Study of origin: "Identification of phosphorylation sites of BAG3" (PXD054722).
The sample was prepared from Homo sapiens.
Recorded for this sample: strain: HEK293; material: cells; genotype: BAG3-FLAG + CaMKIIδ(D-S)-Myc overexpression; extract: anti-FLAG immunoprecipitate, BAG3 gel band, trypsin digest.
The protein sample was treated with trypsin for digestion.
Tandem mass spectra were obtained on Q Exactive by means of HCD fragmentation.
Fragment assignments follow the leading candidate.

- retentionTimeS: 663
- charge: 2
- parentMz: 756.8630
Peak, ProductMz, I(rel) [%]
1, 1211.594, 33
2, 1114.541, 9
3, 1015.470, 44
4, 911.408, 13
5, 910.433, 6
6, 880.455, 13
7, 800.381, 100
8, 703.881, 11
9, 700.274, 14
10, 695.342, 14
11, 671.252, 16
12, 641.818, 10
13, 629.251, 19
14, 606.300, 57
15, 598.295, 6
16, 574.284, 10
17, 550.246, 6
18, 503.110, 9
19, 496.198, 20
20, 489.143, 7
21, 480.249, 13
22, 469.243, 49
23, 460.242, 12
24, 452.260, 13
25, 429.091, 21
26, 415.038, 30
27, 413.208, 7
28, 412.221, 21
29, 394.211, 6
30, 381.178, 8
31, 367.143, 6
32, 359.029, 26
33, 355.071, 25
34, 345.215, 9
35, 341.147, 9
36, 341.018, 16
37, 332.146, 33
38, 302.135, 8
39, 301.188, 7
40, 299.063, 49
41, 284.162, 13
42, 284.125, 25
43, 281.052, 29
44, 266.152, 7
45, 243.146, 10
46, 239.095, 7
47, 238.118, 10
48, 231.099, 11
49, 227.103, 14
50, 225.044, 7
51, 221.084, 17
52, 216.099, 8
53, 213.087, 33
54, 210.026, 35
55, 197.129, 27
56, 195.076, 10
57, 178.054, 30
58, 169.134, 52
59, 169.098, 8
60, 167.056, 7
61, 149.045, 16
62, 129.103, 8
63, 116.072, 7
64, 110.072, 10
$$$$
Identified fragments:
332.15 → y3
460.24 → y4
574.28 → y5
800.38 → y7
1015.47 → y9
1114.54 → y10
1211.59 → y11
606.30 → y11²⁺
641.82 → y12²⁺
231.10 → b2
302.14 → b3
910.43 → y8-H2O
911.41 → y8-NH3
213.09 → b2-H2O
284.13 → b3-H2O
381.18 → b4-H2O
480.25 → b5-H2O
695.34 → b7-H2O
266.15 → internal PVS-H2O
284.16 → internal PVS
341.15 → internal PEN
412.22 → internal PVSQ
469.24 → internal PENK
Shortlist: {"ETAPVSQPENKPES": 0.99}
PTMs: none | Chemical formula: C63H101N17O26 | Calculated monoisotopic mass: 1511.7104 Da | Share of listed intensity explained: 45% | Taxon: Homo sapiens | Residues whose order the peaks leave open: E1-T2, S6-Q7, P8-E9, P12-S14